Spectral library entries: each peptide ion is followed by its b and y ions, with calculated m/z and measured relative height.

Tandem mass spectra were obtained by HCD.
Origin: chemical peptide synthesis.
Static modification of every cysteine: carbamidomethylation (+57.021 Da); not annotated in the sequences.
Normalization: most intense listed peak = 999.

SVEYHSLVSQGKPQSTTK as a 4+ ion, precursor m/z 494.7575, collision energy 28
<peaks>
147.11 / 58 (y1),
187.11 / 306 (b2),
248.16 / 47 (y2),
331.18 / 55 (y6^2+),
354.52 / 20 (y10^3+),
395.23 / 12 (y7^2+),
423.74 / 60 (y8^2+),
436.24 / 22 (y4),
487.77 / 37 (y9^2+),
499.94 / 418 (y14^3+),
531.28 / 444 (y10^2+),
543.27 / 11 (b15^3+),
554.29 / 252 (y15^3+),
576.96 / 18 (b16^3+),
580.82 / 181 (y11^2+),
597.31 / 999 (y16^3+),
630.33 / 186 (y17^3+),
637.36 / 95 (y12^2+),
661.35 / 614 (y6),
680.88 / 395 (y13^2+),
703.30 / 19 (b6),
749.40 / 142 (y14^2+),
789.45 / 41 (y7),
816.39 / 105 (b7),
846.47 / 133 (y8),
915.46 / 19 (b17^2+),
915.46 / 19 (b8),
974.53 / 12 (y9),
1061.56 / 38 (y10)
</peaks>

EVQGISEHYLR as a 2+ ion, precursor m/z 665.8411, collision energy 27
<peaks>
175.12 / 313 (y1),
229.12 / 137 (b2),
288.20 / 103 (y2),
357.18 / 109 (b3),
414.20 / 120 (b4),
451.27 / 101 (y3),
459.25 / 331 (y7^2+),
551.79 / 407 (y9^2+),
588.33 / 157 (y4),
601.32 / 633 (y10^2+),
717.37 / 162 (y5),
804.40 / 999 (y6),
917.48 / 181 (y7),
974.51 / 839 (y8),
1102.56 / 344 (y9),
1156.56 / 74 (b10)
</peaks>

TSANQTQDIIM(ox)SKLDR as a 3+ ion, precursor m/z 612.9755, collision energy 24
<peaks>
175.12 / 59 (y1),
189.09 / 330 (b2),
260.12 / 41 (b3),
374.17 / 96 (b4),
383.20 / 61 (y6^2+),
403.23 / 52 (y3),
439.74 / 101 (y7^2+),
496.28 / 110 (y8^2+),
502.23 / 91 (b5),
553.80 / 135 (y9^2+),
603.27 / 30 (b6),
617.83 / 312 (y10^2+),
668.35 / 842 (y11^2+),
732.38 / 409 (y12^2+),
765.39 / 66 (y6),
789.40 / 787 (y13^2+),
824.92 / 999 (y14^2+),
846.36 / 37 (b8),
868.44 / 217 (y15^2+),
878.48 / 52 (y7),
959.44 / 18 (b9),
991.56 / 12 (y8),
1106.59 / 17 (y9),
1335.69 / 10 (y11)
</peaks>

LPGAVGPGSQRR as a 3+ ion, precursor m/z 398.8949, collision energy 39
<peaks>
175.12 / 297 (y1),
211.14 / 27 (b2),
350.70 / 161 (y6^2+),
379.21 / 343 (y7^2+),
428.74 / 229 (y8^2+),
464.26 / 270 (y9^2+),
492.77 / 999 (y10^2+),
541.30 / 146 (y11^2+),
700.38 / 90 (y6),
757.41 / 109 (y7)
</peaks>

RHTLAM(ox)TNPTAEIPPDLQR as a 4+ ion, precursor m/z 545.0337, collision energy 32
<peaks>
175.12 / 64 (y1),
290.17 / 15 (b5^2+),
294.17 / 20 (b2),
314.67 / 121 (y5^2+),
363.20 / 799 (y6^2+),
395.21 / 16 (b3),
414.21 / 13 (b7^2+),
416.26 / 124 (y3),
471.23 / 238 (b8^2+),
508.30 / 56 (b4),
519.76 / 23 (b9^2+),
531.29 / 98 (y4),
570.28 / 140 (b10^2+),
579.34 / 52 (b5),
605.80 / 108 (b11^2+),
628.34 / 543 (y5),
670.32 / 292 (b12^2+),
725.39 / 999 (y6),
827.42 / 37 (b7),
838.48 / 41 (y7),
941.46 / 261 (b8),
942.48 / 150 (y17^2+),
1038.56 / 18 (y9),
1210.60 / 15 (b11)
</peaks>

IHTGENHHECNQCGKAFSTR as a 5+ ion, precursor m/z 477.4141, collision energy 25
<peaks>
175.12 / 33 (y1),
182.10 / 10 (y3^2+),
251.15 / 253 (b2),
255.64 / 36 (y4^2+),
276.17 / 64 (y2),
291.16 / 20 (y5^2+),
309.48 / 33 (b8^3+),
309.49 / 33 (y8^3+),
352.17 / 39 (y9^3+),
355.20 / 27 (y6^2+),
363.20 / 304 (y3),
383.71 / 282 (y7^2+),
405.84 / 80 (b10^3+),
409.22 / 19 (b4),
443.53 / 39 (y11^3+),
443.85 / 220 (b11^3+),
463.73 / 999 (y8^2+),
486.54 / 144 (b12^3+),
486.55 / 144 (y12^3+),
510.27 / 187 (y4),
527.76 / 106 (y9^2+),
532.23 / 53 (y13^3+),
538.26 / 47 (b5),
577.92 / 31 (y14^3+),
581.30 / 251 (y5),
584.78 / 83 (y10^2+),
608.25 / 93 (b10^2+),
615.93 / 38 (y15^3+),
625.27 / 53 (b16^3+),
652.30 / 19 (b6),
664.80 / 48 (y11^2+),
665.27 / 198 (b11^2+),
674.29 / 99 (b17^3+),
677.96 / 41 (y17^3+),
729.30 / 67 (b12^2+),
729.32 / 67 (y12^2+),
766.42 / 21 (y7),
789.36 / 26 (b7)
</peaks>

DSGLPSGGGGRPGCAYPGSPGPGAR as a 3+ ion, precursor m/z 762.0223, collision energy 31
<peaks>
175.12 / 30 (y1),
203.07 / 21 (b2),
260.09 / 143 (b3),
373.17 / 53 (b4),
398.21 / 48 (y9^2+),
400.23 / 10 (y4),
554.30 / 37 (y6),
641.34 / 8 (y7),
698.36 / 23 (y8),
795.41 / 100 (y9),
807.38 / 23 (y17^2+),
835.89 / 41 (y18^2+),
864.41 / 136 (y19^2+),
907.92 / 188 (y20^2+),
941.44 / 12 (b11),
956.45 / 999 (y21^2+),
958.47 / 17 (y10),
1041.50 / 15 (y23^2+),
1343.62 / 14 (y14)
</peaks>

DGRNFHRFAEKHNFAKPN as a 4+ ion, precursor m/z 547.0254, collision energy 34
<peaks>
133.06 / 519 (y1),
173.06 / 33 (b2),
230.11 / 918 (y2),
329.16 / 47 (b3),
358.21 / 113 (y3),
364.17 / 28 (b6^2+),
414.21 / 313 (y7^2+),
429.25 / 151 (y4),
442.22 / 82 (b7^2+),
453.56 / 37 (b11^3+),
478.26 / 115 (y8^2+),
486.92 / 29 (y12^3+),
499.25 / 222 (b12^3+),
515.75 / 53 (b8^2+),
537.26 / 314 (b13^3+),
542.78 / 999 (y9^2+),
551.27 / 57 (b9^2+),
576.31 / 183 (y5),
586.29 / 187 (b14^3+),
609.96 / 321 (b15^3+),
615.79 / 330 (b10^2+),
652.66 / 220 (b16^3+),
679.84 / 535 (b11^2+),
685.01 / 37 (b17^3+),
690.36 / 213 (y6),
748.37 / 60 (b12^2+),
805.39 / 38 (b13^2+),
914.44 / 36 (b15^2+)
</peaks>